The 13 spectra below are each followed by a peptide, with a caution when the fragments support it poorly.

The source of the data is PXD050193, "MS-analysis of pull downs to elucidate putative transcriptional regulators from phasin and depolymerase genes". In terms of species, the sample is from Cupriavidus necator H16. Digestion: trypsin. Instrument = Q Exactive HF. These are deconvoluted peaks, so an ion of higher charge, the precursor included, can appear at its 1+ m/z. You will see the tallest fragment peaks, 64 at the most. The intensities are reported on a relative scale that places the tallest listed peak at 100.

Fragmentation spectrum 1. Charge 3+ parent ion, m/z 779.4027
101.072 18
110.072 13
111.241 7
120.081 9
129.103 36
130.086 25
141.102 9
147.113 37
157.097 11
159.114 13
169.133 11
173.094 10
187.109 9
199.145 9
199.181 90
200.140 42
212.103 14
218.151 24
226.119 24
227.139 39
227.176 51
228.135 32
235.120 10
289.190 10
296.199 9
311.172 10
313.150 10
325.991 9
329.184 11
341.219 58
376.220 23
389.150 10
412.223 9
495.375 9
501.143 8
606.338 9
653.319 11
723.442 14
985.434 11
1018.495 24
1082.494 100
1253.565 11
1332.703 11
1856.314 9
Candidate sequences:
1) IINITSVVGSVGNPGQM(+15.99)NYSAAK (90%)
PTMs: oxidation on M17; Matched intensity: 76%; Backbone bonds with an ion: 10 of 22; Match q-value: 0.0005; Source protein: 3-oxoacyl-[acyl-carrier-protein] reductase (fabG, Q0K8M1); Position in protein: 138-160; Observed mass: 2335.186 Da
Labelled peaks: 1082.494 is y10; 199.181 is a2; 341.219 is b3; 227.176 is b2; 200.140 is y2-18; 147.113 is y1; 129.103 is y1-18; 228.135 is int. IN; 130.086 is y1-17; 1018.495 is y10-64; 218.151 is y2; 376.220 is y4; 101.072 is imm. Q; 723.442 is b7-18; 212.103 is int. NP; 159.114 is int. SV-28; 985.434 is y9; 329.184 is int. NIT; 157.097 is int. VG; 653.319 is y6; 1253.565 is y12; 311.172 is int. NIT-18; 289.190 is y3; 199.145 is int. VV; 187.109 is int. SV

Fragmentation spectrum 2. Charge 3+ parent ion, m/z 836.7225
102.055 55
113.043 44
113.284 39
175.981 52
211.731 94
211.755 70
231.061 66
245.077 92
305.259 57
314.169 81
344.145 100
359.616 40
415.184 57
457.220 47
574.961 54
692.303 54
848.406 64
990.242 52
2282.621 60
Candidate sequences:
1) DDLAELAVDELVEM(+15.99)TGVSEEEAK (60%)
Observed mass: 2507.146 Da
Labelled peaks: 344.145 is b3; 314.169 is int. LAE; 231.061 is b2; 848.406 is y8; 415.184 is b4; 102.055 is imm. E; 692.303 is y6

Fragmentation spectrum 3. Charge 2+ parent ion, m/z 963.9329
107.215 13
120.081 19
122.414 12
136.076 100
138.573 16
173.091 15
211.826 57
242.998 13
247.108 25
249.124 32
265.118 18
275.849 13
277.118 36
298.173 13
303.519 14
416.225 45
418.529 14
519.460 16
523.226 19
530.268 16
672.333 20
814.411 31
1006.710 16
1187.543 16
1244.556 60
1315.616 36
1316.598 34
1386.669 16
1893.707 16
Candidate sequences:
1) EFYTAAGGGSGDAAAANPSGR (90%)
PTMs: none; Matched intensity: 65%; Backbone bonds with an ion: 8 of 20; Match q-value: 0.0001; Source protein: Lipopolysaccharide export system protein LptA (lptA, Q0KEN2); Position in protein: 161-181; Observed mass: 1925.851 Da
Labelled peaks: 136.076 is imm. Y; 1244.556 is y15; 416.225 is y4; 277.118 is b2; 1315.616 is y16; 249.124 is a2; 814.411 is y9; 247.108 is int. YT-18; 672.333 is y7; 120.081 is imm. F; 523.226 is b4-18; 265.118 is int. YT; 1187.543 is y14; 530.268 is y5; 173.091 is int. TA

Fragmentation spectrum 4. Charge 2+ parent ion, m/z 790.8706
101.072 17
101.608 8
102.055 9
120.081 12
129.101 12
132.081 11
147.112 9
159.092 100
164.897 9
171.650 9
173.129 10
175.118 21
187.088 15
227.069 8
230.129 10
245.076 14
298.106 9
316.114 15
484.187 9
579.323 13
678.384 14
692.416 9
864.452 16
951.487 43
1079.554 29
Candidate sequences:
1) EDAWQSGEVGFLSR (99%)
PTMs: none; Matched intensity: 77%; Backbone bonds with an ion: 8 of 13; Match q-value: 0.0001; Source protein: Replication initiation protein RepA (pA2, Q0K5B7); Position in protein: 53-66; Observed mass: 1579.727 Da
Labelled peaks: 159.092 is imm. W; 951.487 is y9; 1079.554 is y10; 175.118 is y1; 101.072 is imm. Q; 864.452 is y8; 316.114 is b3; 678.384 is y6; 245.076 is b2; 579.323 is y5; 120.081 is imm. F; 484.187 is b4-18; 298.106 is b3-18; 102.055 is a1; 227.069 is b2-18

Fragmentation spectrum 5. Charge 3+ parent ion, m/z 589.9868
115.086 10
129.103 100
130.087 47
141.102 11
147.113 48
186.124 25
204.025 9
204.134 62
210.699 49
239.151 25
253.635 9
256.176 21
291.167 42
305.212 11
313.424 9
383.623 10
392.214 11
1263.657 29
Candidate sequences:
1) VRPRPAGTENANLTSGK (90%)
PTMs: none; Matched intensity: 78%; Backbone bonds with an ion: 6 of 16; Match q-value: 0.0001; Source protein: Aspartate--tRNA(Asp/Asn) ligase (aspS, Q0KEG8); Position in protein: 78-94; Observed mass: 1766.939 Da
Labelled peaks: 129.103 is y1-18; 204.134 is y2; 147.113 is y1; 130.087 is y1-17; 291.167 is y3; 1263.657 is b12; 239.151 is b2-17; 186.124 is y2-18; 256.176 is b2; 392.214 is y4

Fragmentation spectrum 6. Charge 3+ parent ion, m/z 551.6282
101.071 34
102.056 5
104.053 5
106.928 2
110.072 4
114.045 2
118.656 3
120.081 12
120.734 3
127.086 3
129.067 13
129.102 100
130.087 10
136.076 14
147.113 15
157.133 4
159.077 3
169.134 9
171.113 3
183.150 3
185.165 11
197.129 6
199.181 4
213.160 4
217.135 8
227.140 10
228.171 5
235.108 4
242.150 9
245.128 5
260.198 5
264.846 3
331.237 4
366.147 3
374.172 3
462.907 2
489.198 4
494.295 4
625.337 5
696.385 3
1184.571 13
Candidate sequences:
1) GALVKPFEDAMYALK (99%)
PTMs: none; Matched intensity: 82%; Backbone bonds with an ion: 9 of 14; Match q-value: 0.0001; Source protein: Periplasmic chaperone PpiD (H16_A1499, Q0KBJ0); Position in protein: 338-352; Observed mass: 1651.863 Da
Labelled peaks: 129.102 is y1-18; 101.071 is a2; 147.113 is y1; 136.076 is imm. Y; 129.067 is b2; 1184.571 is y10; 120.081 is imm. F; 185.165 is int. LV-28; 130.087 is y1-17; 242.150 is b3; 217.135 is int. PF-28; 104.053 is imm. M; 228.171 is int. VK; 625.337 is y5; 102.056 is imm. E; 260.198 is y2; 245.128 is int. PF; 331.237 is y3; 489.198 is int. PFED; 213.160 is int. LV; 494.295 is y4; 235.108 is int. YA; 374.172 is int. PFE; 366.147 is int. AMY; 696.385 is y6

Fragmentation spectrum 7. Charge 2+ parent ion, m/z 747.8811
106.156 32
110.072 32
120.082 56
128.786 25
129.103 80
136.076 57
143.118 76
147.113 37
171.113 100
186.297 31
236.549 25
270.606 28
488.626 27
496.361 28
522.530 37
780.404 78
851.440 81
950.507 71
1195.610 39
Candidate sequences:
1) VAEGSTVAGVFTSNR (90%)
PTMs: none; Matched intensity: 53%; Backbone bonds with an ion: 5 of 14; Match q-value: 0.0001; Source protein: Arginine biosynthesis bifunctional protein ArgJ (argJ, Q0K6N4); Position in protein: 41-55; Observed mass: 1493.748 Da
Labelled peaks: 171.113 is b2; 851.440 is y8; 780.404 is y7; 143.118 is a2; 950.507 is y9; 120.082 is imm. F; 1195.610 is y12

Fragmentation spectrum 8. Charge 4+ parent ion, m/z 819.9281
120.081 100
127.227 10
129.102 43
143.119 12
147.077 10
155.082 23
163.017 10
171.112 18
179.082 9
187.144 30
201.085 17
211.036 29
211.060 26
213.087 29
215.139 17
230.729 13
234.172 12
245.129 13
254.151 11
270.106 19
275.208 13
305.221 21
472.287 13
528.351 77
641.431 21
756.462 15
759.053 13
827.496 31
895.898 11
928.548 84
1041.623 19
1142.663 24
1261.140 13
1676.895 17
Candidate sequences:
1) IGPDTELPFKVDVAESDSSFTITADLPGVKK (90%)
PTMs: none; Matched intensity: 76%; Backbone bonds with an ion: 9 of 30; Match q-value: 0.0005; Source protein: Hsp20/alpha crystallin family protein (ibpA3, Q0KA57); Position in protein: 28-58; Observed mass: 3275.683 Da
Labelled peaks: 120.081 is imm. F; 928.548 is y9; 528.351 is y5; 129.102 is y1-18; 827.496 is y8; 187.144 is int. TI-28; 213.087 is int. PD; 1142.663 is y11; 155.082 is int. GP; 641.431 is y6; 1041.623 is y10; 270.106 is int. GPD; 171.112 is b2; 201.085 is int. AE; 215.139 is int. TI; 756.462 is y7; 275.208 is y2; 245.129 is int. PF; 1261.140 is b24^2; 143.119 is a2; 254.151 is int. PGV

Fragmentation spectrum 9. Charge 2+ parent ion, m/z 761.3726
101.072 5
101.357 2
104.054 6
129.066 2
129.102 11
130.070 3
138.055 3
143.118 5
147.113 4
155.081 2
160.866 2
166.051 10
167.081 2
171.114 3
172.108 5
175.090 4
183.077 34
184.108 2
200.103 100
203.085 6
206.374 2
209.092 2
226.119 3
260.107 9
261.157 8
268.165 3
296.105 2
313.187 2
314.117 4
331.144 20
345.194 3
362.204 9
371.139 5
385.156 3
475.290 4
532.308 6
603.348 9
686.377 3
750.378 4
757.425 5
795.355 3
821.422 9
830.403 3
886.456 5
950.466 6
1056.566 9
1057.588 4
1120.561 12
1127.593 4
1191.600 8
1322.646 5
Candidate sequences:
1) AQMAGLEAM(+15.99)AGLTNK (99%)
PTMs: oxidation on M9; Matched intensity: 82%; Backbone bonds with an ion: 12 of 14; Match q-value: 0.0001; Source protein: Phasin (phaP2, Q7WXD2); Position in protein: 12-26; Observed mass: 1520.731 Da
Labelled peaks: 200.103 is b2; 183.077 is b2-17; 331.144 is b3; 1120.561 is y11; 129.102 is y1-18; 362.204 is y3; 821.422 is y8; 260.107 is int. QM; 603.348 is y6; 1056.566 is y11-64; 1191.600 is y12; 261.157 is y2; 104.054 is imm. M; 950.466 is y9; 532.308 is y5; 203.085 is int. MA; 101.072 is imm. Q; 143.118 is int. GL-28; 172.108 is a2; 1322.646 is y13; 757.425 is y8-64; 175.090 is int. MA-28; 314.117 is b3-17; 750.378 is y7; 147.113 is y1; 475.290 is y4; 385.156 is b4-17; 171.114 is int. GL; 129.066 is int. AG

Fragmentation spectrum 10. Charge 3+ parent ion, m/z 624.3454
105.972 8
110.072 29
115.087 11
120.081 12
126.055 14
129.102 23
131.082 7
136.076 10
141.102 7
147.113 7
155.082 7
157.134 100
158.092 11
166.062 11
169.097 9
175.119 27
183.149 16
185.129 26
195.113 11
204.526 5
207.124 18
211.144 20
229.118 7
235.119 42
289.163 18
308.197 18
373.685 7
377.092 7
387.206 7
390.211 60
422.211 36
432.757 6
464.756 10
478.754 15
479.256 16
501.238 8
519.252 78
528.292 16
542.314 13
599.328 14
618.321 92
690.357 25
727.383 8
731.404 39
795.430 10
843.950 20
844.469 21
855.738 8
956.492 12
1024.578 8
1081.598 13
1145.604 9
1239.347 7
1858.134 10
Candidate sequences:
1) ALPPLPHGPM(+15.99)ILVETGGR (99%)
PTMs: oxidation on M10; Matched intensity: 69%; Backbone bonds with an ion: 10 of 17; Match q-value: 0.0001; Source protein: Ribonuclease E (cafA2, Q0K8K8); Position in protein: 999-1016; Observed mass: 1870.014 Da
Labelled peaks: 157.134 is a2; 618.321 is y6; 519.252 is y5; 390.211 is y4; 235.119 is int. PH; 731.404 is y7; 110.072 is imm. H; 175.119 is y1; 185.129 is b2; 690.357 is y13^2; 211.144 is int. LP; 843.950 is y16^2; 308.197 is int. LPP; 207.124 is int. PH-28; 289.163 is y3; 183.149 is int. LP-28; 599.328 is int. PPLPHG; 1081.598 is y11-64; 195.113 is int. PP; 158.092 is y1-17; 795.430 is y15^2; 1145.604 is y11; 1024.578 is y10-64; 501.238 is y5-18; 155.082 is int. GP; 229.118 is int. VE

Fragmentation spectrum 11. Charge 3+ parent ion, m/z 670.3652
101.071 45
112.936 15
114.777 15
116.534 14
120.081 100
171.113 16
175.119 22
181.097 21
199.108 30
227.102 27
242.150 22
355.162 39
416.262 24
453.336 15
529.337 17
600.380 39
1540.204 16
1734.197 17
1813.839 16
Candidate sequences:
1) IGAQPAPTTPEQFAALIQR (90%)
PTMs: none; Matched intensity: 79%; Backbone bonds with an ion: 6 of 18; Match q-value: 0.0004; Source protein: Probable extra-cytoplasmic solute receptor (H16_A2772, Q0K820); Position in protein: 296-314; Observed mass: 2008.074 Da
Labelled peaks: 120.081 is imm. F; 101.071 is imm. Q; 600.380 is y5; 355.162 is int. PEQ; 199.108 is int. PT; 227.102 is int. PE; 416.262 is y3; 175.119 is y1; 242.150 is b3; 181.097 is int. PT-18; 529.337 is y4; 171.113 is b2

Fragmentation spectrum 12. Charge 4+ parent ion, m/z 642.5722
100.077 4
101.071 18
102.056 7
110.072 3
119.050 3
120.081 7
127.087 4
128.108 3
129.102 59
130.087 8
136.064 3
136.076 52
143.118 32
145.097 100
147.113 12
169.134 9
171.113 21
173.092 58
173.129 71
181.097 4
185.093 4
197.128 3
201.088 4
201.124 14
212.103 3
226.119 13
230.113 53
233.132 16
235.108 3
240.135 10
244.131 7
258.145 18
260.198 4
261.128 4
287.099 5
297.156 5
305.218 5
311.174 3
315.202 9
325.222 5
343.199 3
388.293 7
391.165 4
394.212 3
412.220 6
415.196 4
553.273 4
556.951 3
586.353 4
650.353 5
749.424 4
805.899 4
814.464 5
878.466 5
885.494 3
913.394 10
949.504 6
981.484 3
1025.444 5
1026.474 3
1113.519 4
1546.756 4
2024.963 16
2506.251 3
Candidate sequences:
1) TAGLSLGGGDKPQASDYAEVM(+15.99)DKIK (99%)
PTMs: oxidation on M21; Matched intensity: 84%; Backbone bonds with an ion: 12 of 24; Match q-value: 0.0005; Observed mass: 2566.260 Da
Labelled peaks: 145.097 is a2; 173.129 is int. LS-28; 129.102 is y1-18; 173.092 is b2; 230.113 is b3; 136.076 is imm. Y; 143.118 is int. GL-28; 171.113 is int. GL; 101.071 is imm. Q; 258.145 is int. GLS; 2024.963 is y19; 201.124 is int. LS; 226.119 is int. PQ; 147.113 is y1; 240.135 is int. GLS-18; 315.202 is a4; 130.087 is y1-17; 102.056 is imm. E; 388.293 is y3; 244.131 is int. DK; 949.504 is y8; 412.220 is b5-18; 287.099 is int. GGGD; 878.466 is y7; 297.156 is int. PQA; 650.353 is y5; 814.464 is y7-64; 260.198 is y2; 749.424 is y6; 201.088 is int. AE; 586.353 is y5-64; 391.165 is int. M(+15.99)DK; 805.899 is y14^2; 343.199 is b4; 212.103 is b3-18; 235.108 is int. YA

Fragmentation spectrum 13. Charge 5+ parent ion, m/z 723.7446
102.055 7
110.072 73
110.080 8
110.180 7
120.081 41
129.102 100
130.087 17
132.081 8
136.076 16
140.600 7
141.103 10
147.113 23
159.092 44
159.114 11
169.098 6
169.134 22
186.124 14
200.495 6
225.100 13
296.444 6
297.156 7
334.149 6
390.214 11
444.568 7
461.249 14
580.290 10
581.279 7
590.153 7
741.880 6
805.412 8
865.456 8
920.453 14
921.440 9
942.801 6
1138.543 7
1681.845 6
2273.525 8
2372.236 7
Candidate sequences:
1) GKEQHVSVPVSHFDEDKFESGHAFDGSSIAGWK (90%)
PTMs: none; Matched intensity: 71%; Backbone bonds with an ion: 9 of 32; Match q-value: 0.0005; Source protein: Glutamine synthetase (glnA1, Q0K990); Position in protein: 29-61; Observed mass: 3613.687 Da
Labelled peaks: 129.102 is y1-18; 110.072 is imm. H; 159.092 is imm. W; 120.081 is imm. F; 147.113 is y1; 130.087 is y1-17; 186.124 is b2; 920.453 is y9; 461.249 is y4; 225.100 is int. SH; 390.214 is y3; 580.290 is b5; 865.456 is b8; 805.412 is y8; 1138.543 is y11; 102.055 is imm. E; 297.156 is b3-18; 169.098 is b2-17